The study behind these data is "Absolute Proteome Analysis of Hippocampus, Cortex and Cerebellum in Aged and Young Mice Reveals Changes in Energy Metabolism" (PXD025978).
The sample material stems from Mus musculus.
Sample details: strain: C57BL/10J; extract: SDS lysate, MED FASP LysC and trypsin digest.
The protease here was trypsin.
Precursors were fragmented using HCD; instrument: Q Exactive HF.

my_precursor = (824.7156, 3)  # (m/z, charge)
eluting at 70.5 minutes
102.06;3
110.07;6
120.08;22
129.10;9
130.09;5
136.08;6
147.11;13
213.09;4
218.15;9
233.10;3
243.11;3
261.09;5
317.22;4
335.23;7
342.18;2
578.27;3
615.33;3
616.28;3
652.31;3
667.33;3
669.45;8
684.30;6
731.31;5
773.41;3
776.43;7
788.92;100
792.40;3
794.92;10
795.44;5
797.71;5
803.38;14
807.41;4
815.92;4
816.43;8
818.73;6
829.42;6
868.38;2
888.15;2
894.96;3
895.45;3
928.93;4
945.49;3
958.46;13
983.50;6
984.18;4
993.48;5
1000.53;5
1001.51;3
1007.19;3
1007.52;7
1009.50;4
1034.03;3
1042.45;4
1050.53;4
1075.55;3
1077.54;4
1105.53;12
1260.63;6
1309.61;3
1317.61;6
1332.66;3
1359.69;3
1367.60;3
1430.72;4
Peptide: LRFPAEDEFPDLSSHN[Deamidated]NHM[Oxidation]AK
Probability correct: 0.70
Also possible: LRFPAEDEFPDLSSHN[Deamidated]NH[Oxidation]MAK [0.25]
From protein: Creatine kinase B-type (Ckb, Q04447); Protein positions: 12-32; Taxon: Mus musculus; Precursor neutral mass: 2471.125 Da
Assigned peaks, assuming the first: {"102.06": "imm E", "110.07": "imm H", "120.08": "imm F", "129.10": "y1-18", "130.09": "y1-17", "147.11": "y1", "218.15": "y2", "243.11": "y4-17^2", "578.27": "y10^2", "616.28": "y5", "652.31": "y12-64^2", "684.30": "y12^2", "731.31": "y6", "803.38": "precursor-64^3", "818.73": "precursor-18^3", "829.42": "b7", "868.38": "y7", "928.93": "b16^2", "958.46": "b8", "1042.45": "y9", "1077.54": "a9", "1105.53": "b9", "1317.61": "b11", "1367.60": "y12", "1430.72": "b12"}